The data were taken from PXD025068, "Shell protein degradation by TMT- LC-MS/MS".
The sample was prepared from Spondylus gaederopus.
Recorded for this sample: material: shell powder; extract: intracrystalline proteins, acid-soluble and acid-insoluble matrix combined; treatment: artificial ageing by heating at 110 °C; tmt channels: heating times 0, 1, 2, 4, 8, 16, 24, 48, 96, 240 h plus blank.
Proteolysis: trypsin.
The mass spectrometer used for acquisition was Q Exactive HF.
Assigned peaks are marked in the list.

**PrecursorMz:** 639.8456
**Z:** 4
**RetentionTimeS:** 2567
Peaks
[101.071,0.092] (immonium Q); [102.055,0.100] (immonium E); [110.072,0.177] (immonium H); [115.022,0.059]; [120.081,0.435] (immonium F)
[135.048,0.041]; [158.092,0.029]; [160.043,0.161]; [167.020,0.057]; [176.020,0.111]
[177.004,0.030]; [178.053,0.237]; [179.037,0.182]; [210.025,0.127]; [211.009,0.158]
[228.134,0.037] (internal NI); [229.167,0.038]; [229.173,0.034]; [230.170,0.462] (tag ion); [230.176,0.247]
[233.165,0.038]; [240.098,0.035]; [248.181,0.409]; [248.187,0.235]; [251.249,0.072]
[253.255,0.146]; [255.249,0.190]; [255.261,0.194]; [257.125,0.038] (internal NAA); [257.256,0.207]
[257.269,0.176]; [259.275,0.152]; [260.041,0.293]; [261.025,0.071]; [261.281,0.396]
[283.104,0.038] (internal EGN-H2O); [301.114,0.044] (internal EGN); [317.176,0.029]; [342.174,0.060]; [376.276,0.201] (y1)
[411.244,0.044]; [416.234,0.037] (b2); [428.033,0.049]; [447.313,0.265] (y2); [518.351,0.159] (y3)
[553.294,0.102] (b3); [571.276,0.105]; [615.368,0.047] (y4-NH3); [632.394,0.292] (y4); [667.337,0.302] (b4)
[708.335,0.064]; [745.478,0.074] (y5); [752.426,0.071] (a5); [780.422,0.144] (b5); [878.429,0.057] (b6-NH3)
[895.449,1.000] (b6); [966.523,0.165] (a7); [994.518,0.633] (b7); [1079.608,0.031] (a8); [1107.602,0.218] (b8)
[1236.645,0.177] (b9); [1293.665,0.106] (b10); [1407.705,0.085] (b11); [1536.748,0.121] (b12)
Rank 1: (+229.16)-GEHNIDVLEGNEQFINAAK(+229.16)
Assignment confidence: 0.99
Next best: none in contention
PTMs: a TMT 6/10/11-plex tag on the N-terminus and a TMT 6/10/11-plex tag on K19
Elemental formula: C106[13C]8H180N28[15N]2O36
Theoretical neutral mass: 2555.3386 Da
Precursor error: +5.8 ppm
Matched intensity: 56%
Source protein: Trypsin (P00761)
Protein positions: 59-77
Precursor neutral mass: 2555.353 Da
Specificity: one end was not made by the enzyme